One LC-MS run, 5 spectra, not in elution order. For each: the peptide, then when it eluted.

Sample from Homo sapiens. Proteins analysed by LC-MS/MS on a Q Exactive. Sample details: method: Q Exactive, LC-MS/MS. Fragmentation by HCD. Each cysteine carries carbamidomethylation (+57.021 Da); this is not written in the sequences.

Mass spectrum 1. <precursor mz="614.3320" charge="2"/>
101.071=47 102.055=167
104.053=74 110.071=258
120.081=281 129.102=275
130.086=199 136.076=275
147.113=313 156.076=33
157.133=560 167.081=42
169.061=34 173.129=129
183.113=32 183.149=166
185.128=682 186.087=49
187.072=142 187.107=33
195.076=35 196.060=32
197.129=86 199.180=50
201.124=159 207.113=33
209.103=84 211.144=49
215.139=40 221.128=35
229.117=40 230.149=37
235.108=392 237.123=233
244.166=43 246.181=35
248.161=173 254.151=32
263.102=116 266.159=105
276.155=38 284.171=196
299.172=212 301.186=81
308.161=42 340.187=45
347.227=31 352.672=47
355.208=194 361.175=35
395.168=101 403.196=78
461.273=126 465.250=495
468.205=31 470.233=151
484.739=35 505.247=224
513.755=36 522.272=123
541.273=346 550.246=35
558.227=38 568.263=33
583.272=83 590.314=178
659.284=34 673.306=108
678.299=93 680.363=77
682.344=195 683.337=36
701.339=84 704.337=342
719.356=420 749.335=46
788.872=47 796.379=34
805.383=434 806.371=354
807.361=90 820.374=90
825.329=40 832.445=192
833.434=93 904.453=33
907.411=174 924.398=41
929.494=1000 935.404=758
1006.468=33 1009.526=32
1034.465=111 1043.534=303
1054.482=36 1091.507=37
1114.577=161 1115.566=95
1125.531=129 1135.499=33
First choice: IANPLEENVTK (99%)
Peak labels: 929.494 y8+, 185.128 b2+, 157.133 a2+, 465.250 y8++, 719.356 y6+, 147.113 y1+, 1043.534 y9+, 129.102 y1-H2O+, 299.172 b3+, 130.086 y1-NH3+, 682.344 internal PLEENV, 832.445 y7+, 590.314 y5+, 248.161 y2+, 102.055 Imm-E, 1114.577 y10+, 461.273 y4+, 522.272 y9++, 583.272 internal PLEEN, 340.187 internal PLE, 230.149 y2-H2O+, 513.755 y9-NH3++, 347.227 y3+
Eluted at 51.2 min

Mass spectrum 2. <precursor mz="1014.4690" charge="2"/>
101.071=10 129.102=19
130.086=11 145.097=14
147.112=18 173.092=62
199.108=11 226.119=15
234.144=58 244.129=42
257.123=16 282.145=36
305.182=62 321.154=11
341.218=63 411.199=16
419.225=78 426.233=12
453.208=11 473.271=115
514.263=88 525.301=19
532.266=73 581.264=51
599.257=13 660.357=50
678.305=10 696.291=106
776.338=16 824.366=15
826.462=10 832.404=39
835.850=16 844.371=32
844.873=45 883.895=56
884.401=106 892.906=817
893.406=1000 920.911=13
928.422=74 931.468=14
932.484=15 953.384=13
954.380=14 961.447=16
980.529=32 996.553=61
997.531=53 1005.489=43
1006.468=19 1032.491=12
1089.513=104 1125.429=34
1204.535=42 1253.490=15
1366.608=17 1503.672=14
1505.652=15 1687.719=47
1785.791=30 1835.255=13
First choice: TAAPPSGNQN[+0.9840]GAEGDQINASK (98%)
Peak labels: 893.406 y18++ isotope, 892.906 y18++, 884.401 y18-NH3++, 1089.513 y11+, 419.225 y4+, 928.422 y19++, 173.092 b2+, 305.182 y3+, 234.144 y2+, 883.895 y18-H2O++, 581.264 internal PPSGNQ, 660.357 y6+, 1687.719 y17+, 844.873 y17++ isotope, 244.129 b3+, 1204.535 y12+, 832.404 y8+, 282.145 internal PPS, 844.371 y17++, 129.102 y1-H2O+, 147.112 y1+, 835.850 y17-NH3++, 961.447 y9+, 226.119 b3-H2O+, 145.097 a2+, 1503.672 y15+, 1032.491 y10+, 453.208 internal PPSGN, 130.086 y1-NH3+, 101.071 Imm-Q
Eluted at 10.1 min

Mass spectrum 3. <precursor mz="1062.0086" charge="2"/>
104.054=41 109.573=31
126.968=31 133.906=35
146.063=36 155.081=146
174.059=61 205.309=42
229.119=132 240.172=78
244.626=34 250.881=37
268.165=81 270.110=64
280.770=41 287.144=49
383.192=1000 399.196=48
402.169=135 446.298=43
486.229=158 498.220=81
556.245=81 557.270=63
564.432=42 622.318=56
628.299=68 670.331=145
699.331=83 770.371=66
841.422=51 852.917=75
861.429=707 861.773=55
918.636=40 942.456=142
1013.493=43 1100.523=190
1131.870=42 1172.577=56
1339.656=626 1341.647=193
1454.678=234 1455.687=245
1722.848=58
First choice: [+42.0106]-MLDPGLDPAASATAAAAASHDK (99%)
Peak labels: 383.192 internal LDPG, 861.429 y19++, 1339.656 y15+, 1455.687 y16+ isotope, 1454.678 y16+, 1100.523 y12+, 486.229 y4+, 155.081 internal PG, 670.331 y15++, 942.456 y10+, 402.169 b3+, 229.119 internal LD, 699.331 y7+, 268.165 internal PGL, 556.245 b5+, 852.917 y19-NH3++, 628.299 y6+, 770.371 y8+, 270.110 internal DPG, 557.270 y5+, 174.059 b1+, 841.422 y9+, 287.144 b2+, 399.196 y3+, 1013.493 y11+, 104.054 Imm-M, 146.063 a1+
Eluted at 149.2 min

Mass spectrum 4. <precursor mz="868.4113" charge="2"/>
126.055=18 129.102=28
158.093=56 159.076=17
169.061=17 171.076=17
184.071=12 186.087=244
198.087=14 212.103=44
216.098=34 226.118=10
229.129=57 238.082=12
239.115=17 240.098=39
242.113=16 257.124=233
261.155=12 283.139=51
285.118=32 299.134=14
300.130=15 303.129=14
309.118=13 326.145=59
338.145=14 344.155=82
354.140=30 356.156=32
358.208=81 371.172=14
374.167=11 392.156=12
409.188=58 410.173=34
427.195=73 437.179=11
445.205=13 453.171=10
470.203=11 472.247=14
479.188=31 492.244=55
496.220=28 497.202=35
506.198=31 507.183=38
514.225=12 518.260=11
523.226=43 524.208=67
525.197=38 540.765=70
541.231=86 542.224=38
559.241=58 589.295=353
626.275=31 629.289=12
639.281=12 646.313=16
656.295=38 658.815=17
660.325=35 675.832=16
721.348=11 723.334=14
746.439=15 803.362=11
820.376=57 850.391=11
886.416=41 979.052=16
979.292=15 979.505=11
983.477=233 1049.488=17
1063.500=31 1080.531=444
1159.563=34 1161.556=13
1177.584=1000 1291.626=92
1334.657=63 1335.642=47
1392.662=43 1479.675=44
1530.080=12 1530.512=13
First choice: NAASTNPPPPETSNPNK (90%)
Peak labels: 1177.584 y11+, 1080.531 y10+, 589.295 y11++, 186.087 b2+, 257.124 b3+, 983.477 y9+, 1291.626 y12+, 541.231 b6-H2O+, 344.155 b4+, 358.208 y3+, 427.195 b5-H2O+, 540.765 y10++, 326.145 b4-H2O+, 559.241 b6+, 229.129 a3+, 158.093 a2+, 492.244 y9++, 212.103 internal NP, 1392.662 y13+, 886.416 y8+, 240.098 b3-NH3+, 656.295 b7+, 542.224 b6-NH3+, 660.325 y6+, 216.098 internal TN, 1159.563 y11-H2O+, 285.118 internal STN-H2O, 1063.500 y10-NH3+, 626.275 internal PPETSN, 129.102 y1-H2O+, 169.061 b2-NH3+, 159.076 internal AS, 239.115 b3-H2O+, 646.313 y12++, 299.134 internal SNP, 472.247 y4+, 198.087 internal TN-H2O, 303.129 internal STN, 445.205 b5+, 639.281 b7-NH3+, 261.155 y2+, 374.167 internal ASTN, 518.260 internal PPPPE, 850.391 b9+
Eluted at 6.9 min

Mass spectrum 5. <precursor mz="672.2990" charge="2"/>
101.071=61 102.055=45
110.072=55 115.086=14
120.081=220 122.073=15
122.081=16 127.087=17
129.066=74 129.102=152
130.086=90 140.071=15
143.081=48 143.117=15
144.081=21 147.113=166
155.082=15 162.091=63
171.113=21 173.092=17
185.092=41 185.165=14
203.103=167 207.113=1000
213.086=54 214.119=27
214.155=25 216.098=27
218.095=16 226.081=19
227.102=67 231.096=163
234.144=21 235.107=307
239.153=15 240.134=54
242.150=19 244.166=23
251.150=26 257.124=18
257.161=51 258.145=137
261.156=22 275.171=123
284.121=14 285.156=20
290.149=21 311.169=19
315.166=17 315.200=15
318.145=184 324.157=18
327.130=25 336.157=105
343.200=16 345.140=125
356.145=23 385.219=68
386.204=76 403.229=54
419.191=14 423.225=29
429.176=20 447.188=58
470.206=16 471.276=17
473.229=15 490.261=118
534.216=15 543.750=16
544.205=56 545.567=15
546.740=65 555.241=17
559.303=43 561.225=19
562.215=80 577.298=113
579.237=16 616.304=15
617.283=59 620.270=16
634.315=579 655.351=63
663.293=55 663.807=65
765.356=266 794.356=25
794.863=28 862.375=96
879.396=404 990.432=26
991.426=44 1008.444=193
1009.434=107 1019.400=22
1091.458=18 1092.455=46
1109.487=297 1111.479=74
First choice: SFTENMGSSQQK (99%)
Peak labels: 207.113 a2+, 634.315 y6+, 879.396 y8+, 235.107 b2+, 1109.487 y10+, 765.356 y7+, 120.081 Imm-F, 1008.444 y9+, 318.145 b3-H2O+, 203.103 internal TE-CO, 147.113 y1+, 231.096 internal TE, 129.102 y1-H2O+, 258.145 y2-NH3+, 345.140 internal TEN, 275.171 y2+, 490.261 y4+, 577.298 y5+, 336.157 b3+, 862.375 y8-NH3+, 130.086 y1-NH3+, 562.215 b5-NH3+, 386.204 y3-NH3+, 385.219 y3-H2O+, 546.740 y10-NH3++, 101.071 Imm-Q, 617.283 y6-NH3+, 447.188 b4-H2O+, 663.293 precursor-H2O++, 213.086 internal TE-H2O, 403.229 y3+, 257.161 y2-H2O+, 1092.455 y10-NH3+, 102.055 Imm-E, 991.426 y9-NH3+, 216.098 internal SQ, 990.432 y9-H2O+, 327.130 internal TEN-H2O, 561.225 b5-H2O+, 257.124 internal QQ, 555.241 y10++, 620.270 y11-NH3++, 579.237 b5+, 473.229 y4-NH3+, 616.304 y6-H2O+
Eluted at 10.3 min